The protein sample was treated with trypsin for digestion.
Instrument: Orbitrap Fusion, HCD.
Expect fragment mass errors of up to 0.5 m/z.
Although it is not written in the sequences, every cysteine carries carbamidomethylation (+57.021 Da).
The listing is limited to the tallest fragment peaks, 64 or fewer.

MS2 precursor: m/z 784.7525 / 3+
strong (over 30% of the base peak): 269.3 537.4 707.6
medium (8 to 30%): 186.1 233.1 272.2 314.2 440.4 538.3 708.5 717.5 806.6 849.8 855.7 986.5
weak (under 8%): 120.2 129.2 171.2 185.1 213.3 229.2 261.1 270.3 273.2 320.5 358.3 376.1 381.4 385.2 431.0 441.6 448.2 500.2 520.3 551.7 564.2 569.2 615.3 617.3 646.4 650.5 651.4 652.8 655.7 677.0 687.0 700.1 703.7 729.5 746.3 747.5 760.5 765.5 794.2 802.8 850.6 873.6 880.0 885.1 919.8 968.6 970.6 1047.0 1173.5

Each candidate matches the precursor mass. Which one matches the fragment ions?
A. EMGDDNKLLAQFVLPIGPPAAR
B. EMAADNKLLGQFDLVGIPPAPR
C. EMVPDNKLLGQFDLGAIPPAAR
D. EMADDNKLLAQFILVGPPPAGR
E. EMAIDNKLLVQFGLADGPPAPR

Answer: B, EMAADNKLLGQFDLVGIPPAPR.

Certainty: very high, 99%
Peaks accounted for: 120.2: imm. F; 233.1: a2; 261.1: b2; 269.3: y5^2; 272.2: y2; 314.2: b3-H2O; 385.2: b4-H2O; 440.4: y4; 500.2: b5-H2O; 537.4: y5; 538.3: y5 M+1; 615.3: b6-NH3; 650.5: y6; 655.7: y12^2; 707.6: y7; 708.5: y7 M+1; 717.5: b13^2; 760.5: b7; 806.6: y8; 855.7: b8-H2O; 873.6: b8; 919.8: y9; 968.6: b9-H2O; 986.5: b9